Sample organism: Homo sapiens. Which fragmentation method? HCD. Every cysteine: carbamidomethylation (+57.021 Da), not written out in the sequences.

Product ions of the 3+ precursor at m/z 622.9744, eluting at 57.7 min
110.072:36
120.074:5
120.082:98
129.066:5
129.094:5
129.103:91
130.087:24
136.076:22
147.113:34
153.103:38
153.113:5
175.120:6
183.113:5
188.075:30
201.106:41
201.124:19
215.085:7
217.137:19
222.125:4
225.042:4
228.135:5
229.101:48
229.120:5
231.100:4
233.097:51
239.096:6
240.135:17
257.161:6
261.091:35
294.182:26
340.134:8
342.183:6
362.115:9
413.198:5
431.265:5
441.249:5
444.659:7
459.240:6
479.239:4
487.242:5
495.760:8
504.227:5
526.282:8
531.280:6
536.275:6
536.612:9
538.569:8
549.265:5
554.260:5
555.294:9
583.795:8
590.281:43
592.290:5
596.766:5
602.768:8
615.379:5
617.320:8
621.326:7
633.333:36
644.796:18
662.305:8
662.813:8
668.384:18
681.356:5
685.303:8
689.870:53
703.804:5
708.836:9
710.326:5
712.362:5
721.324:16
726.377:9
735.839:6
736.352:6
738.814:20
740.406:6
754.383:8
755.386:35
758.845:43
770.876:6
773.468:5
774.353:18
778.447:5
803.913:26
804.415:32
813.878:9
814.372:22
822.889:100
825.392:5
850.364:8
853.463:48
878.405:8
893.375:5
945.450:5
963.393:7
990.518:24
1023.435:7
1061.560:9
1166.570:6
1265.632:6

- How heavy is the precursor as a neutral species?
  The expression (m/z − 1.00728) × 3 evaluates to 1865.901 Da.

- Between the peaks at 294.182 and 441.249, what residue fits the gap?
  The separation is 147.067, consistent with phenylalanine (F) at residue mass 147.068.

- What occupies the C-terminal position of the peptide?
  Lysine, K.

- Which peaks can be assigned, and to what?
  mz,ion
110.072,Imm-H
120.082,Imm-F
129.103,y1-18
130.087,y1-17
147.113,y1
233.097,a2
261.091,b2
294.182,y2
340.134,b3-18
342.183,internal PMI
441.249,y3
487.242,y8-17^2
495.760,y8^2
531.280,y9^2
555.294,y4
633.333,y11^2
668.384,y5
681.356,y12-17^2
689.870,y12^2
755.386,y13^2
803.913,y14^2
804.415,y14^2 iso1
853.463,y7
990.518,y8
1061.560,y9
1265.632,y11

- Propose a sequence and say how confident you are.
  MEPMIGFAHGQINFFK 99%

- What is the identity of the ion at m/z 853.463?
  The peak at m/z 853.463 is assigned to y7, which represents the last 7 residues (GQINFFK), charge 1+.

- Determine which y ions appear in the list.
  y1, y2, y3, y4, y5, y7, y8, y9, y11, y12, y13 and y14.

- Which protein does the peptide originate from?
  DCC-interacting protein 13-beta (APPL2, Q8NEU8), residues 197 to 212.

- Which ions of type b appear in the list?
  b2.